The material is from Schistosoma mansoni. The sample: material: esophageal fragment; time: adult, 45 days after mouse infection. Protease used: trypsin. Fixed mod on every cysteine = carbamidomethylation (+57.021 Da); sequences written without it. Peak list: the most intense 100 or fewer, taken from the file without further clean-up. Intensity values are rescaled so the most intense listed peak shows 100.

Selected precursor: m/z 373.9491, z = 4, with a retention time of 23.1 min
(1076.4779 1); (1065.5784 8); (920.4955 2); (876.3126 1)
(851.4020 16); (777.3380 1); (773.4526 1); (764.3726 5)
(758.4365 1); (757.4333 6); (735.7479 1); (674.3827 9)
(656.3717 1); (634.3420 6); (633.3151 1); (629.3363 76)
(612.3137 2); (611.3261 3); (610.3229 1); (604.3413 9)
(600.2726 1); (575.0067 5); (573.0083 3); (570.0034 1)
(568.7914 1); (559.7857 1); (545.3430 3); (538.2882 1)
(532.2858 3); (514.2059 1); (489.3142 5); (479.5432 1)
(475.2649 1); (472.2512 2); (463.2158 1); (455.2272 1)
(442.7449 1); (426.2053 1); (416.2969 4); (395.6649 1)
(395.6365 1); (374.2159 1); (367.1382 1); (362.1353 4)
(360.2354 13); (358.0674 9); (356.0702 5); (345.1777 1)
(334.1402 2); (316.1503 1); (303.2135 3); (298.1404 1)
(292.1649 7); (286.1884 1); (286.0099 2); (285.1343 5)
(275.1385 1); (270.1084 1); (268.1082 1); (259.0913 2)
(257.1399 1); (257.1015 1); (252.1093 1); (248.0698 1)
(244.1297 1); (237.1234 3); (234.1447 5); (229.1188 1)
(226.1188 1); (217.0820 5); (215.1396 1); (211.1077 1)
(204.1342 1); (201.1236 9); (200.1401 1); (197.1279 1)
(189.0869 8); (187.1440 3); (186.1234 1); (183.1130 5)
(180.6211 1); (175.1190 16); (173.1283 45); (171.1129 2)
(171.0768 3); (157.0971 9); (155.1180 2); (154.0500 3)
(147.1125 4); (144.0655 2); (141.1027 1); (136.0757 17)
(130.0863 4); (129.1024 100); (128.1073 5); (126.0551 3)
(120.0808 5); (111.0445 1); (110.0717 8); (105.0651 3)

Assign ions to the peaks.
175.12: y1, 303.21: y2, 360.24: y3, 180.62: y3²⁺, 475.26: y4, 532.29: y5, 629.34: y6, 757.43: y7, 920.50: y8, 568.79: y10²⁺, 157.10: b2, 286.19: y2-NH3, 611.33: y6-H2O, 612.31: y6-NH3, 559.79: y10-H2O²⁺, 472.25: b9-H2O²⁺, 129.10: a2, 173.13: VT-CO internal, 183.11: VT-H2O internal, 186.12: GK internal, 189.09: DT-CO internal, 201.12: VT internal, 217.08: DT internal, 270.11: PGD internal, 292.16: YK internal, 298.14: TVD-H2O internal, 316.15: TVD internal, 455.23: PGDGK internal, 136.08: imm(Y), 758.44: y7 M+1

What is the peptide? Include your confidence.
- GVTVDTYKPGDGKR [secure, 99%]